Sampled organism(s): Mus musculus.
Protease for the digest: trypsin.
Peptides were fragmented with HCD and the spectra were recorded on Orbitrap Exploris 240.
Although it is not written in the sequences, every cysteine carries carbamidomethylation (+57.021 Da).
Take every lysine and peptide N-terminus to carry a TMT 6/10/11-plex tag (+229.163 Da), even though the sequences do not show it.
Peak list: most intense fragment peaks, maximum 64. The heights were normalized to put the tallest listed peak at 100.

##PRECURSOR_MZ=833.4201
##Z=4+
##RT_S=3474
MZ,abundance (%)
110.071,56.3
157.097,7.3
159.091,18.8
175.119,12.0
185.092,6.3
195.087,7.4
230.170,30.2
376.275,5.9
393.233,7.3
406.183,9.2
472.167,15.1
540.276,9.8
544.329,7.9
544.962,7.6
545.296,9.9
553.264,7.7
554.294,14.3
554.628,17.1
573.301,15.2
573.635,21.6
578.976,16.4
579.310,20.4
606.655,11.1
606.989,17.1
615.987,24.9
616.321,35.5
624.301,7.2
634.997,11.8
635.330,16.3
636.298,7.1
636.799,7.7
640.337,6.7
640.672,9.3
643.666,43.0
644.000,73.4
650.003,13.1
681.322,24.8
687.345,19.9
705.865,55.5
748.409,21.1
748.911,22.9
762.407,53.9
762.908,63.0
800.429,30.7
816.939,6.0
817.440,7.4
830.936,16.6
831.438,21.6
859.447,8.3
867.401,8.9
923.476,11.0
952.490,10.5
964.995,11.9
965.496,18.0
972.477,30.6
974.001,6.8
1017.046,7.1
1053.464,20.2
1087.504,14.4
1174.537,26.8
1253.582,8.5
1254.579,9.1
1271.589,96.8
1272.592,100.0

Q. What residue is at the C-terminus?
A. R, that is, arginine.

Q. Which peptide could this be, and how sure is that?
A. YCAGWADKIHGQTIPSDGDIFTYTR, firm

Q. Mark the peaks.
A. 175.12 (y1), 540.28 (y4), 687.35 (y5), 800.43 (y6), 972.48 (y8), 1087.50 (y9), 1174.54 (y10), 1271.59 (y11), 636.30 (y11++), 393.23 (b1), 553.26 (b2), 624.30 (b3), 681.32 (b4), 867.40 (b5), 1053.46 (b7), 705.87 (b8++), 762.41 (b9++), 830.94 (b10++), 554.29 (b10+++), 859.45 (b11++), 573.30 (b11+++), 923.48 (b12++), 615.99 (b12+++), 974.00 (b13++), 1253.58 (y11-H2O), 965.00 (b13-H2O++), 965.50 (b13-NH3++), 157.10 (internal PS-CO), 185.09 (internal PS), 195.09 (internal HG), 472.17 (internal PSDGD), 544.33 (internal ADK), 110.07 (imm H), 159.09 (imm W), 230.17 (tag ion), 554.63 (b10+++ 13C), 573.64 (b11+++ 13C), 616.32 (b12+++ 13C), 636.80 (y11++ 13C), 762.91 (b9++ 13C), 831.44 (b10++ 13C), 1254.58 (y11-H2O 13C), 1272.59 (y11 13C)